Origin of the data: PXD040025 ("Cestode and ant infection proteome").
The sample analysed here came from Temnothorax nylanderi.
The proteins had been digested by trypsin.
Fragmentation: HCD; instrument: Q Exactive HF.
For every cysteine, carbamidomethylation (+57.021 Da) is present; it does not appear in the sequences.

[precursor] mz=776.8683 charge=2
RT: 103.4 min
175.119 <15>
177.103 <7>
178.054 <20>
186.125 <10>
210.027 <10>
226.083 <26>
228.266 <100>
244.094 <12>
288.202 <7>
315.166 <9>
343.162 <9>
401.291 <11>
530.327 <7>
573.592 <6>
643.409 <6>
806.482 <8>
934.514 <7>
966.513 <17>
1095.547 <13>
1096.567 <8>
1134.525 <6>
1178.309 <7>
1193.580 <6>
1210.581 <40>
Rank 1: (ac)-SNVDECYIEILR, 99%
PTMs: acetylation on the N-terminus
Calculated monoisotopic mass: 1551.7239 Da
Error: -1.2 ppm
Matched intensity: 49%
Cleavages seen: 10 of 11
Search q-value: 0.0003
Observed mass: 1551.722 Da
Assignments: 175.12: y1; 288.20: y2; 401.29: y3; 530.33: y4; 643.41: y5; 806.48: y6; 966.51: y7; 1095.55: y8; 1210.58: y9; 244.09: b2; 343.16: b3; 226.08: b2-H2O; 315.17: a3